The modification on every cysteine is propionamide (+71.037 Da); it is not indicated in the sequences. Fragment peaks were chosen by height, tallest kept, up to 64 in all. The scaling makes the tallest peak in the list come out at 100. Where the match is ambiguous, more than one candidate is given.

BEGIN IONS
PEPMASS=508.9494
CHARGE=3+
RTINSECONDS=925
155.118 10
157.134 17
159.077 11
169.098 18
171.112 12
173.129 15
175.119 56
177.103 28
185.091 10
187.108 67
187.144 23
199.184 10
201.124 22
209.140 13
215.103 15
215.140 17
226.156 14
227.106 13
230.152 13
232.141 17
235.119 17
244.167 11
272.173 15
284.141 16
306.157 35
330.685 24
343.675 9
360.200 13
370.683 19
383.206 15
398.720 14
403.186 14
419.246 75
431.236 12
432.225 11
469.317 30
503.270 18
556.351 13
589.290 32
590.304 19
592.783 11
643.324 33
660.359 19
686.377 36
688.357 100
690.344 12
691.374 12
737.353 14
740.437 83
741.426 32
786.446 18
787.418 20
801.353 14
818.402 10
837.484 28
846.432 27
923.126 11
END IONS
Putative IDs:
#1 APHPWVPPSSPPKK (98%)
Modified residues: none
Chemical formula: C73H109N19O17
Monoisotopic mass: 1523.8249 Da
Precursor error: +1.0 ppm
Bonds covered: 7 of 13
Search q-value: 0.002
Organism: Mus musculus
Precursor neutral mass: 1523.826 Da
Marked peaks:
- 469.32: y_4
- 556.35: y_5
- 740.44: y_7
- 837.48: y_8
- 419.25: y_8 2+
- 169.10: b_2
- 306.16: b_3
- 589.29: b_5
- 688.36: b_6
- 503.27: p-NH3 3+
- 383.21: int(PWV)

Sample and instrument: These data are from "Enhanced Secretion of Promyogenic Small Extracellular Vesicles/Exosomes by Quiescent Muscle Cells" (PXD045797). Taxonomy: Mus musculus. Sample details: strain: C2C12A2 myoblast subclone; material: small extracellular vesicles (exosomes) from culture supernatant; extract: ultracentrifugation exosome pellet, SDS-PAGE in-gel trypsin digest. Digestion: trypsin. MS instrument: Orbitrap Exploris 240 | fragmentation: HCD.